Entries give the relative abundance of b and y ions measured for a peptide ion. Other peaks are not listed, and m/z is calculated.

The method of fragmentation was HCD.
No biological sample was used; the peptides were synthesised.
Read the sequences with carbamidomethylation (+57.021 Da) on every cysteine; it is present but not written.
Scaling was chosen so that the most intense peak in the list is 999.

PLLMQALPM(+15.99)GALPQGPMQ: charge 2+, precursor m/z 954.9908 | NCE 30
[147.0764:220][y1] [211.1441:90][b2] [278.1169:80][y2] [324.2282:130][b3] [375.1697:240][y3] [432.1911:400][y4] [455.2686:40][b4] [560.2497:60][y5] [583.3272:70][b5] [654.3643:240][b6]
[657.3025:999][y6] [767.4484:200][b7] [770.3865:90][y7] [1011.5366:40][b9] [1139.5951:70][b11] [1142.5333:90][y11] [1252.6792:100][b12]

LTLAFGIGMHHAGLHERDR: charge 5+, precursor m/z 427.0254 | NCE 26
[175.1190:160][y1] [215.1390:150][b2] [328.2231:40][b3] [364.1882:70][y9+++] [399.2602:100][b4] [409.8745:340][y10+++] [441.7307:60][y7++] [453.5547:50][y11+++] [472.5618:999][y12+++] [477.2492:210][y8++]
[510.2565:260][y13+++] [529.2637:569][y14+++] [545.7787:490][y9++] [578.2865:310][y15+++] [601.9655:210][y16+++] [603.3501:40][b6] [614.3081:240][y10++] [679.8284:40][y11++] [708.3391:290][y12++] [764.8811:10][y13++]
[793.3918:120][y14++]

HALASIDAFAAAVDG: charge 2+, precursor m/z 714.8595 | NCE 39
[191.0663:110][y2] [209.1033:130][b2] [322.1874:60][b3] [354.6874:170][b7++] [390.2060:360][b8++] [393.2245:100][b4] [463.7402:220][b9++] [480.2565:90][b5] [499.2587:80][b10++] [593.3406:50][b6]
[708.3675:400][b7] [779.4046:999][b8] [926.4730:180][b9] [997.5101:100][b10] [1068.5472:60][b11] [1139.5844:20][b12]

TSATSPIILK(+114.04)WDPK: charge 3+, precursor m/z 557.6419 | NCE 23
[147.1128:30][y1] [189.0870:390][b2] [244.1656:869][y2] [260.1241:50][b3] [359.1925:80][y3] [361.1718:60][b4] [394.2085:30][y5++] [448.2038:50][b5] [450.7505:100][y6++] [507.2926:120][y7++]
[545.2719:350][y4] [563.8346:40][y8++] [612.3610:350][y9++] [655.8770:200][y10++] [656.8666:40][b11++] [658.3406:250][b7] [706.4008:320][y11++] [714.3801:200][b12++] [741.9194:999][y12++] [771.4247:140][b8]
[785.4354:310][y13++] [787.4097:270][y5] [884.5088:40][b9] [900.4938:270][y6] [1013.5778:150][y7] [1126.6619:50][y8] [1223.7147:30][y9]

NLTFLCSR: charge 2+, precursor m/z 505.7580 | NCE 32
[175.1190:40][y1] [228.1343:160][b2] [262.1510:30][y2] [329.1819:50][b3] [341.6707:10][y5++] [422.1816:150][y3] [535.2657:250][y4] [682.3341:480][y5] [783.3818:999][y6] [896.4658:20][y7]

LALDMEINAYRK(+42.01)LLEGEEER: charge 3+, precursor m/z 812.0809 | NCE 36
[175.1190:480][y1] [185.1284:539][b2] [298.2125:70][b3] [304.1616:320][y2] [413.2395:110][b4] [433.2041:70][y3] [619.2682:360][y5] [732.3781:170][y11++] [748.3108:230][y6] [767.8967:100][y12++]
[824.9181:509][y13++] [861.3948:260][y7] [881.4601:609][y14++] [945.9814:500][y15++] [974.4789:70][y8] [1011.5016:999][y16++] [1069.0151:849][y17++] [1125.5571:549][y18++] [1144.5845:80][y9] [1161.0757:380][y19++]

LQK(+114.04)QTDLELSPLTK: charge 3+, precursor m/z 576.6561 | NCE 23
[147.1128:30][y1] [229.6523:20][y4++] [242.1499:200][b2] [248.1605:60][y2] [306.6768:20][b4++] [329.7103:50][y6++] [357.2007:50][b5++] [361.2445:20][y3] [394.2316:50][y7++] [414.7141:290][b6++]
[450.7737:190][y8++] [458.2973:270][y4] [471.2562:280][b7++] [484.2878:60][b3] [508.2871:20][y9++] [535.7775:450][b8++] [545.3293:619][y5] [558.8110:40][y10++] [592.3195:170][b9++] [612.3464:80][b4]
[622.8403:30][y11++] [635.8355:80][b10++] [658.4134:999][y6] [713.3940:60][b5] [743.9092:619][y12++] [787.4560:789][y7] [791.4278:20][b13++] [807.9385:100][y13++] [828.4210:330][b6] [900.5400:230][y8]
[941.5051:140][b7] [1015.5670:90][y9] [1070.5476:130][b8] [1116.6146:20][y10]

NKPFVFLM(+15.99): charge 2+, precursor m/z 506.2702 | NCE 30
[166.0532:999][y1] [243.1452:150][b2] [279.1373:420][y2] [426.2057:150][y3] [487.2664:20][b4] [525.2741:20][y4] [586.3348:160][b5] [733.4032:190][b6] [769.3953:130][y6] [846.4872:90][b7]

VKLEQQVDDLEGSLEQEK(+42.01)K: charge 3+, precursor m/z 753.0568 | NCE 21
[147.1128:170][y1] [317.2183:160][y2] [408.7267:120][y6++] [480.7535:370][y8++] [528.2720:180][b9++] [545.2748:180][y9++] [574.3195:320][y4] [649.3353:649][b11++] [677.8461:150][b12++] [703.3621:899][y5]
[721.3621:440][b13++] [816.4462:450][y6] [842.4254:160][b15++] [903.4782:330][y7] [906.4547:190][b16++] [960.4996:999][y8] [1055.5367:529][b9] [1056.0288:470][b18++] [1089.5422:360][y9] [1168.6208:340][b10]
[1297.6635:140][b11]

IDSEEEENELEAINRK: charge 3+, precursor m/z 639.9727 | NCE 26
[229.1183:220][b2] [316.1503:40][b3] [417.2568:30][y3] [543.7988:30][y9++] [601.3780:40][y5] [608.3200:60][y10++] [672.8413:110][y11++] [730.4206:60][y6] [737.3626:270][y12++] [801.8839:130][y13++]
[843.5047:40][y7] [845.4000:999][y14++] [902.9134:729][y15++]

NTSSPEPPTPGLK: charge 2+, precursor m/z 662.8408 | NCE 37
[147.1128:30][y1] [216.0979:320][b2] [260.1969:10][y2] [303.1299:20][b3] [317.2183:20][y3] [355.2158:140][y7++] [414.2711:380][y4] [468.2635:20][y9++] [515.3188:30][y5] [612.3715:100][y6]
[709.4243:999][y7] [838.4669:30][y8] [935.5197:240][y9] [1022.5517:70][y10] [1109.5837:80][y11]

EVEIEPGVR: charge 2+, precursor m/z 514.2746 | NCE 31
[175.1190:140][y1] [214.6344:90][y4++] [229.1183:140][b2] [331.2088:40][y3] [358.1609:90][b3] [428.2616:999][y4] [471.2449:20][b4] [557.3042:490][y5] [670.3882:330][y6] [799.4308:509][y7]